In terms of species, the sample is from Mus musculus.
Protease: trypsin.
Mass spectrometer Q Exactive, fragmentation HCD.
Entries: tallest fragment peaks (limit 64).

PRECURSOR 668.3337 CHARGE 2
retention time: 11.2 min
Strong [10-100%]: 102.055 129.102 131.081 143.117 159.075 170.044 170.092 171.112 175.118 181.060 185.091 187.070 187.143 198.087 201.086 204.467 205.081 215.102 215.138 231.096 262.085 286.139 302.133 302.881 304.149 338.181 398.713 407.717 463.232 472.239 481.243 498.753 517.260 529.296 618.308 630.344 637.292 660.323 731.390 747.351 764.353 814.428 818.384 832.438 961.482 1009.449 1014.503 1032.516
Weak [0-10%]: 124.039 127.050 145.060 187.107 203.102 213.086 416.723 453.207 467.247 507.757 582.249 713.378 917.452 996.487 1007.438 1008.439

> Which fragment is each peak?
y2 = 205.08, b10 = 1032.52, a2 = 187.14, imm E = 102.06, b9-H2O²⁺ = 472.24, b9 = 961.48, y2-H2O = 187.07, b8-H2O = 814.43, b8-H2O²⁺ = 407.72, b7 = 731.39, b9²⁺ = 481.24, b8 = 832.44, b2 = 215.14, b10-H2O = 1014.50, y3-H2O = 286.14, internal-TEA = 302.13, b5 = 529.30, b6 = 630.34, y3 = 304.15, b7-H2O = 713.38, b10-H2O²⁺ = 507.76, b8²⁺ = 416.72

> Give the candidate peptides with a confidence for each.
- TLKGETTTEAVDA | 99%

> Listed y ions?
y2 and y3.